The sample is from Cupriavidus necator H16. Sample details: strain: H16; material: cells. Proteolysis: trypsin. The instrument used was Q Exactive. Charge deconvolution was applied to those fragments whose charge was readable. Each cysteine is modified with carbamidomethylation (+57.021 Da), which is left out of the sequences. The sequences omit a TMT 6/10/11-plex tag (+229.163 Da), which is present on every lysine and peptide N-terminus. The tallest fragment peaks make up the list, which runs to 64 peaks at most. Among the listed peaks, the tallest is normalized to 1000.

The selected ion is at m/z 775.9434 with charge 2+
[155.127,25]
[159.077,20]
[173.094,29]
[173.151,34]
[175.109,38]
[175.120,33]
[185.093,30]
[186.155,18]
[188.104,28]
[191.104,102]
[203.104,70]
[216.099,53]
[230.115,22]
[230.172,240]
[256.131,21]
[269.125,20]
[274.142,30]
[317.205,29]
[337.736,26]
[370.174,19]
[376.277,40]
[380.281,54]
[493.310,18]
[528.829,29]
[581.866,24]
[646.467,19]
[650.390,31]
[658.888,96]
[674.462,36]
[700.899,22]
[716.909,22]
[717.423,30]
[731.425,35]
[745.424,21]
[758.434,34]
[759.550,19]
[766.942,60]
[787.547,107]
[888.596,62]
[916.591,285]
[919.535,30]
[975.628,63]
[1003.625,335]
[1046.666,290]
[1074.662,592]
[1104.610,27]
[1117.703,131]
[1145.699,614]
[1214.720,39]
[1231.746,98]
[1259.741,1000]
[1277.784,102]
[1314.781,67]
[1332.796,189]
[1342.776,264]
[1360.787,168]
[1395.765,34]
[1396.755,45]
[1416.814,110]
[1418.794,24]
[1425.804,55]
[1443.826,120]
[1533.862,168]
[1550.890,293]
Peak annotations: y_2 at 191.104 | b_1 at 317.205 | b_2 at 674.462 | b_3 at 787.547 | b_4 at 916.591 | b_5 at 1003.625 | b_6 at 1074.662 | b_7 at 1145.699 | b_8 at 1259.741 | b_9 at 1360.787 | b_10++ at 731.425 | y_2-H2O at 173.094 | y_3-H2O at 274.142 | b_5-H2O++ at 493.310 | b_6-H2O++ at 528.829 | b_9-H2O at 1342.776 | b_10-H2O at 1443.826 | a_2 at 646.467 | a_3 at 759.550 | a_4 at 888.596 | a_5 at 975.628 | a_6 at 1046.666 | a_7 at 1117.703 | a_8 at 1231.746 | a_9 at 1332.796 | parent-H2O++ at 766.942 | parent at 1550.890 | int SA at 159.077 | int TT-CO at 175.109 | int TT-H2O at 185.093 | int NT-CO at 188.104 | int TT at 203.104 | int NT at 216.099 | int SAA at 230.115 | tag ion at 230.172
Call: SKIESAANTTA
ID confidence: 99%
Mods: only the fixed ones; Formula: C60[13C]8H117N15[15N]2O23; Monoisotopic mass: 1549.8717 Da; Explained intensity: 81%; Taxon: Cupriavidus necator; Observed mass: 1549.872 Da; Termini: one end was not made by the enzyme; Order taken from the database: none